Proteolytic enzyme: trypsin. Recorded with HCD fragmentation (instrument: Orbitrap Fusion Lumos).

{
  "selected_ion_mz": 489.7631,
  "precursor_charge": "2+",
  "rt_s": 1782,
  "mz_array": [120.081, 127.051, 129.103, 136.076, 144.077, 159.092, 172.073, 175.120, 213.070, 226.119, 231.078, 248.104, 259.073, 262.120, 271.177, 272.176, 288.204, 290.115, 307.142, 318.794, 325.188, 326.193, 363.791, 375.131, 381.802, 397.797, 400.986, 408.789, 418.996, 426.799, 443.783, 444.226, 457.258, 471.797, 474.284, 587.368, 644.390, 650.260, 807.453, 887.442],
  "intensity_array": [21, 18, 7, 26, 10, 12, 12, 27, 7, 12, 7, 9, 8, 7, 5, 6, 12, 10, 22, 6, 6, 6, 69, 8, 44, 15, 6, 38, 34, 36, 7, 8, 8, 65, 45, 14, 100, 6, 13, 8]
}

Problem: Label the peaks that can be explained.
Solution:
136.076 → Imm-Y
144.077 → a1
159.092 → Imm-W
172.073 → b1
175.120 → y1
271.177 → y2-NH3
288.204 → y2
307.142 → a2
375.131 → b3-NH3
457.258 → y3-NH3
474.284 → y3
587.368 → y4
644.390 → y5
807.453 → y6

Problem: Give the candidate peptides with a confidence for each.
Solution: (+57.02)-NYGIWLR [90%]

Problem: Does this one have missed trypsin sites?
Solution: None present.

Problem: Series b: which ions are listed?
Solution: b1.

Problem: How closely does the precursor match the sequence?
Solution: Using the theoretical m/z of 489.7614, one obtains an error of +3.4 ppm.